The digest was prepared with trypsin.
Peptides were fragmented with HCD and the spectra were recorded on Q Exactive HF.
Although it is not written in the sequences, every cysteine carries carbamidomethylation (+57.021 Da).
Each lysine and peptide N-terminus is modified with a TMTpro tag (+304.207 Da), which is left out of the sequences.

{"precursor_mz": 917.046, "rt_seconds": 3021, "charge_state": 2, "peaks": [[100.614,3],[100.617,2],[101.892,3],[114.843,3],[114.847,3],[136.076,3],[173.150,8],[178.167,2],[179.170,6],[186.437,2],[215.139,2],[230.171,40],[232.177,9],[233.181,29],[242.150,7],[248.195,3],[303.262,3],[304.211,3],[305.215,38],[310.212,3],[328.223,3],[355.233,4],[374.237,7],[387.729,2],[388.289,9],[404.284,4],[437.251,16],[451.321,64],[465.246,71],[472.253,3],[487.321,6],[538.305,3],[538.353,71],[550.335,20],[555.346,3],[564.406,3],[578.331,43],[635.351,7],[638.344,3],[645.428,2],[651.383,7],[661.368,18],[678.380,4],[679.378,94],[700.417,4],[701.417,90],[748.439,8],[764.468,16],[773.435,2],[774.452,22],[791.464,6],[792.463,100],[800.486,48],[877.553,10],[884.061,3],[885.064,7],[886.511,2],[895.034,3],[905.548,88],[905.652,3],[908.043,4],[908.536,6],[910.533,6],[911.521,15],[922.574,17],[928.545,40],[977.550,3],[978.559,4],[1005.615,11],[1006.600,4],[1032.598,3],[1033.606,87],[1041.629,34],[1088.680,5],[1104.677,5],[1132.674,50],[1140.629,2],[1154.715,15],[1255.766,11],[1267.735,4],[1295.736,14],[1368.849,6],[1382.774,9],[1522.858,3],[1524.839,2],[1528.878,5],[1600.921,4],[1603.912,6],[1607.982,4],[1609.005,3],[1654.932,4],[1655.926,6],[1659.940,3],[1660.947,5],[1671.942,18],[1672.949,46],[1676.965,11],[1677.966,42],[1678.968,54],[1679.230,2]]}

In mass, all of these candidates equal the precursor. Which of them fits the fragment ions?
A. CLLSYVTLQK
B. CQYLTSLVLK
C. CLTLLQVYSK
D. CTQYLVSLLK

Choice C, CLTLLQVYSK.

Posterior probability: 99%
Ions assigned: b4 = 792.46, b3 = 679.38, y3 = 701.42, b5 = 905.55, b6 = 1033.61, y2 = 538.35, b1 = 465.25, y1 = 451.32, b7 = 1132.67, y4 = 800.49, b2 = 578.33, y5 = 928.55, tag ion = 305.22, y6 = 1041.63, b4-H2O = 774.45, a2 = 550.34, b3-H2O = 661.37, a4 = 764.47, a1 = 437.25, y5-NH3 = 911.52, y7 = 1154.72, b8 = 1295.74, y8 = 1255.77, a6 = 1005.62, a5 = 877.55, b9 = 1382.77, a3 = 651.38, internal-LQ = 242.15, prec-NH3++ = 908.54, y5-H2O = 910.53, y9 = 1368.85, a7 = 1104.68, prec-H2O++ = 908.04, a8 = 1267.74, internal-LLQ = 355.23, immonium Y = 136.08, internal-LTL-H2O = 310.21, internal-LTL = 328.22, internal-LT = 215.14